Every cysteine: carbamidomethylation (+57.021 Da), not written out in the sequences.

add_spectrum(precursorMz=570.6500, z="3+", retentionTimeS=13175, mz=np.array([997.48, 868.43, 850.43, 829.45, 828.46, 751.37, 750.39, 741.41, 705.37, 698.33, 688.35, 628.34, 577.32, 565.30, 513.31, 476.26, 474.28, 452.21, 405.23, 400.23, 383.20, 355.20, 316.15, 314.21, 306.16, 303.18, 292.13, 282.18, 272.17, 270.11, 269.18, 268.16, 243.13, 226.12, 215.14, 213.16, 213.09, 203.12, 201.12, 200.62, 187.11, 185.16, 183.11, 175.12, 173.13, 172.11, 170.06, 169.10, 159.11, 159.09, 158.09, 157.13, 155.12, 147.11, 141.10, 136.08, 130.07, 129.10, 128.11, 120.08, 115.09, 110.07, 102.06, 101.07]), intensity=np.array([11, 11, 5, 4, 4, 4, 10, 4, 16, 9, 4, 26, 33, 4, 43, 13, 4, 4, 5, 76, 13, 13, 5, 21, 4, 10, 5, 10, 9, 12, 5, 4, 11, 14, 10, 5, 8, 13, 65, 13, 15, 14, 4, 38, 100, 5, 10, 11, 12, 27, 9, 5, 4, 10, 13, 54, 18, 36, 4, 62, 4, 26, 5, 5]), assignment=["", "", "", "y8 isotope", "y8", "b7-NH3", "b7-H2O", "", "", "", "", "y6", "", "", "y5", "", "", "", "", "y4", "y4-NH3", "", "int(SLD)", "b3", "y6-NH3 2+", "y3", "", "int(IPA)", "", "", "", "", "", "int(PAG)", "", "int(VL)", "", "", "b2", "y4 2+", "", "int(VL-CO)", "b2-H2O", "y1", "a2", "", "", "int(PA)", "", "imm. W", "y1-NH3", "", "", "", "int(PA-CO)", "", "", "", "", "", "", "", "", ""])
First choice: TVLWPNGLSLDIPAGR via the M+1 peak
Est. probability: 80%
Not ruled out: TVLWPN(deam)GLSLDIPAGR 10%
The 1 Da shift has two readings: isotope or deamidation.
Protein's organism: Homo sapiens

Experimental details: The sample was prepared from Homo sapiens. The sample: material: primary fibroblasts; treatment: untreated control; extract: cytoplasmic fraction; method: LC-MS/MS data-dependent, Q Exactive, label-free. Proteins were proteolysed with trypsin. Fragmentation type: HCD.